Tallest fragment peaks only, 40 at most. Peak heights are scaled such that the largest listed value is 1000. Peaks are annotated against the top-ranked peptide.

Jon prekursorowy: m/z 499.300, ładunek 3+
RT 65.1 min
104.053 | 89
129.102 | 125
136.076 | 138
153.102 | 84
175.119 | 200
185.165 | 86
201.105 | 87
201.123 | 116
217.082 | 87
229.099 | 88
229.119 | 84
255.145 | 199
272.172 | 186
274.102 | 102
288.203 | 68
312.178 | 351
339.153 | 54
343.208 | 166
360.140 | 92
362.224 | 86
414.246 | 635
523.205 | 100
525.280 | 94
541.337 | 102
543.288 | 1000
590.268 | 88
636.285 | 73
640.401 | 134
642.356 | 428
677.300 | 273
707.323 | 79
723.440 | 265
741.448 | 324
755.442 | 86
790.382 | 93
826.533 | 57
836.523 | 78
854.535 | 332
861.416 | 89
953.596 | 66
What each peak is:
ion	m/z
y1	175.119
y2	272.172
y3	343.208
y4	414.246
y5	543.288
y6	642.356
y7	755.442
b5	541.337
b6	640.401
b7	741.448
b8	854.535
b9	953.596
y2-NH3	255.145
y5-H2O	525.280
b7-H2O	723.440
b7-H2O 2+	362.224
b8-H2O	836.523
a8	826.533
int. VT	201.123
int. EV	229.119
Best candidate: KLGLEVTLVEAAPR, firm
Modifications: none | Elemental formula: C67H118N18O20 | Organism: Paracoccus denitrificans | Precursor neutral mass: 1494.878 Da

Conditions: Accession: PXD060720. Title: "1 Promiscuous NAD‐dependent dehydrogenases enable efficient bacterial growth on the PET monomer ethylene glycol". The material is from Paracoccus denitrificans SD1. The sample: material: cells. Proteins were cut into peptides with trypsin. The instrument was Orbitrap Exploris 480, and the fragmentation method was HCD.